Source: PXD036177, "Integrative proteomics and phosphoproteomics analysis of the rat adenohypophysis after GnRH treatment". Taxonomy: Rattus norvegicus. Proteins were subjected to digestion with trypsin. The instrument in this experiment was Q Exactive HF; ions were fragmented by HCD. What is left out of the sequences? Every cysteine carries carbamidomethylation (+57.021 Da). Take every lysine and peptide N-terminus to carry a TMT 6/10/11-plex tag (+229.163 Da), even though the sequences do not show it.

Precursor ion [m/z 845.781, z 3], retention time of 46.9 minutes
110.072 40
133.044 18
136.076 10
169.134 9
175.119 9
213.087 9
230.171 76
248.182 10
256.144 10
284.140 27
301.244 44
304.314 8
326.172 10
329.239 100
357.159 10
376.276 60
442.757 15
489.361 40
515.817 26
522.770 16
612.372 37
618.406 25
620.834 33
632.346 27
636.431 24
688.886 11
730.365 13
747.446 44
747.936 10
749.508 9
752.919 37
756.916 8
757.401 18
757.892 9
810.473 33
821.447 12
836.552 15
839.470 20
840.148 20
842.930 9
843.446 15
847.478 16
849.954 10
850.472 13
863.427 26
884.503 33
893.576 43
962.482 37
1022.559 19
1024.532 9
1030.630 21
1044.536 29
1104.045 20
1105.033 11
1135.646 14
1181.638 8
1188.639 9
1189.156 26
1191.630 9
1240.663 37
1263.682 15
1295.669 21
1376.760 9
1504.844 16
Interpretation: VPWPTPDLCPVCHEEIK
Confidence: secure, 99%
PTMs: only the fixed ones
Calculated mass: 2534.3067 Da
Intensity explained: 62%
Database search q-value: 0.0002
Source protein: Sulfhydryl oxidase (Qsox2, D3ZP13)
Position in protein: 572-588
Species: Rattus norvegicus
Measured neutral mass: 2534.321 Da
Explained peaks: imm(H) = 110.07, imm(C(cam)) = 133.04, int(PD) = 213.09, cleaved tag = 230.17, int(PW-28) = 256.14, int(PW) = 284.14, a(1) = 301.24, int(PDL) = 326.17, b(1) = 329.24, int(CPV) = 357.16, y(1) = 376.28, y(5)(2+) = 442.76, y(2) = 489.36, y(6)(2+) = 522.77, b(3) = 612.37, y(3) = 618.41, y(8)(2+) = 620.83, y(4) = 747.45, b(5) = 810.47, y(12)(2+) = 863.43, y(5) = 884.50, y(14)(2+) = 962.48, b(7) = 1022.56, y(6) = 1044.54, y(16)(2+) = 1104.05, b(8) = 1135.65, y(8) = 1240.66, b(9) = 1295.67
Likely interfering peptide: LKGEMMDLQHGSLFLK (3+), giving y(3) = 636.43, y(5) = 836.55, y(7) = 1030.63, b(7) = 1263.68